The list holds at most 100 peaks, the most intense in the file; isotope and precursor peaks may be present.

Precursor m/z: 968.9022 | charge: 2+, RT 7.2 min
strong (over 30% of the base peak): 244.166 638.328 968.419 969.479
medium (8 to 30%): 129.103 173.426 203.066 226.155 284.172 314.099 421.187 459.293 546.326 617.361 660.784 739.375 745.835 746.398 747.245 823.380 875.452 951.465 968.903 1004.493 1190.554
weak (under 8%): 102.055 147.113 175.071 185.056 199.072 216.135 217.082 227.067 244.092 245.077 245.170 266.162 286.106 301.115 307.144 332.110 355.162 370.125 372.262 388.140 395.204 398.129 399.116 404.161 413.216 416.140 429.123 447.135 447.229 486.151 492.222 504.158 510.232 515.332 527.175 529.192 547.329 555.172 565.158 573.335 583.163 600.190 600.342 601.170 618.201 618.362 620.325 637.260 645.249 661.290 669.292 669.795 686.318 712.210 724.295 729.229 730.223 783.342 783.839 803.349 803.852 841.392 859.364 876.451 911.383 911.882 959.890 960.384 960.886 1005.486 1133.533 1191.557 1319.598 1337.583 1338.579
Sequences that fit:
* DSEDGNEGEEEEASSKPK | 99%
Molecular formula: C75H117N21O39
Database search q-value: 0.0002
Peak assignments: 102.055 (E immonium), 129.103 (y1-H2O), 147.113 (y1), 175.071 (a2), 185.056 (b2-H2O), 199.072 (int. SE-H2O), 203.066 (b2), 216.135 (int. SK), 217.082 (int. SE), 226.155 (y2-H2O), 227.067 (int. ED-H2O), 244.092 (int. NE), 244.166 (y2), 245.077 (int. ED), 245.170 (y2 M+1), 301.115 (int. GNE), 314.099 (b3-H2O), 332.110 (b3), 372.262 (y3), 416.140 (int. EDGN), 429.123 (b4-H2O), 447.135 (b4), 459.293 (y4), 486.151 (b5-H2O), 504.158 (b5), 546.326 (y5), 547.329 (y5 M+1), 600.190 (b6-H2O), 600.342 (y6-NH3), 601.170 (b6-NH3), 617.361 (y6), 618.201 (b6), 618.362 (y6 M+1), 729.229 (b7-H2O), 730.223 (b7-NH3), 745.835 (y14++), 746.398 (y7), 747.245 (b7), 803.349 (y15++), 803.852 (y15++ M+1), 859.364 (y16-NH3++), 875.452 (y8), 876.451 (y8 M+1), 911.383 (y17++), 911.882 (y17++ M+1), 959.890 (parent-H2O++), 960.384 (parent-NH3++), 960.886 (parent-NH3++ M+1), 968.903 (parent++), 1004.493 (y9), 1133.533 (y10), 1190.554 (y11), 1191.557 (y11 M+1), 1319.598 (y12)

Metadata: Species sampled: Arabidopsis thaliana. The sample: strain: T87 cell line; material: cultured cells; genotype: stably expressing 3xFLAG-10xHis-NRPE1 and GFP; extract: anti-FLAG affinity purified Pol V complex; medium: JPL3 medium. Protease used: trypsin. Note that the data were acquired on Q Exactive with HCD fragmentation.